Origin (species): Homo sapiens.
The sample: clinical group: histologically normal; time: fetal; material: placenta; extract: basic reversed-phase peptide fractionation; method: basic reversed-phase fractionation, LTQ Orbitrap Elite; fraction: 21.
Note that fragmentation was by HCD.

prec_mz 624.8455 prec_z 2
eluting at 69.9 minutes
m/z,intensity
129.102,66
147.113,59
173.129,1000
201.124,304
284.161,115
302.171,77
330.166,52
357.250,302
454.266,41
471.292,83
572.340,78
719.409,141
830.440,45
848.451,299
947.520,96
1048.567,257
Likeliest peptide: TVTVQ[Deamidated]FTNPLK
P(correct): 99%
Competing matches: none close
Mods: deamidation on Q5
Formula: C57H93N13O18
Bond coverage: 8 of 10
Labelled peaks: [(147.11, "y1"), (357.25, "y3"), (471.29, "y4"), (572.34, "y5"), (719.41, "y6"), (848.45, "y7"), (947.52, "y8"), (1048.57, "y9"), (201.12, "b2"), (302.17, "b3"), (129.10, "y1-H2O"), (454.27, "y4-NH3"), (830.44, "y7-H2O"), (284.16, "b3-H2O"), (173.13, "a2"), (330.17, "int. TVQ[Deamidated]")]